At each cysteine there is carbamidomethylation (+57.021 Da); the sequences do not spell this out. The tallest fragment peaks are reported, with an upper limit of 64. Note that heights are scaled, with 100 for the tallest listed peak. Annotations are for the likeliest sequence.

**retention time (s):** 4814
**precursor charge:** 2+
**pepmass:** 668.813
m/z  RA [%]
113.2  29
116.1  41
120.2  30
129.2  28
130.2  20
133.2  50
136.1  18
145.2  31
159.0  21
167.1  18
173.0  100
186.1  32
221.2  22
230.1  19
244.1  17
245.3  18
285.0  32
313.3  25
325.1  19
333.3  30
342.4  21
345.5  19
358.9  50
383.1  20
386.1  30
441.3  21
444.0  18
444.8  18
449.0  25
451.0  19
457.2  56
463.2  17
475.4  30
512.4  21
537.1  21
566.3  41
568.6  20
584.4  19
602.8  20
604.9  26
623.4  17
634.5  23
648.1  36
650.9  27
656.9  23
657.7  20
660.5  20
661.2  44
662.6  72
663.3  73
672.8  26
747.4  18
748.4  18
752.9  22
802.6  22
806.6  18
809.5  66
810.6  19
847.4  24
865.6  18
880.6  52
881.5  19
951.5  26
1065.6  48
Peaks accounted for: 333.3 is y2 +WK, 662.6 is y5 +AEE, 809.5 is y6 +F, 880.6 is y7 +A, 951.5 is y8 +A, 1065.6 is y9 +N, 173.0 is b1 +(+43.01)-E, 386.1 is b3 +VN, 457.2 is b4 +A, 129.2 is y1-18, 145.2 is a1, 244.1 is a2, 120.2 is imm(F), 159.0 is imm(W), 810.6 is y6 iso1, 881.5 is y7 iso1
Top candidate: (+43.01)-EVNAAFAEEWK, probability 0.90
Cleavages seen: 7 of 10; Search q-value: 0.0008

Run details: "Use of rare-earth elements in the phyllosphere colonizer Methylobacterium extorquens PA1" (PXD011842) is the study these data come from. The biological source of the sample is Methylorubrum extorquens PA1. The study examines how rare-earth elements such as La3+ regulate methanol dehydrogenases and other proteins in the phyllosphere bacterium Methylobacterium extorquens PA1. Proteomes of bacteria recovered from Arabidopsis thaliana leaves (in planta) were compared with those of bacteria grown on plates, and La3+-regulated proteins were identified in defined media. Sample conditions: strain: PA1; material: bacterial cells; setting: in planta (Arabidopsis thaliana phyllosphere). Protease used: trypsin. Data were collected with HCD fragmentation on Orbitrap Fusion. MS2 resolution: low (0.5 m/z tolerance).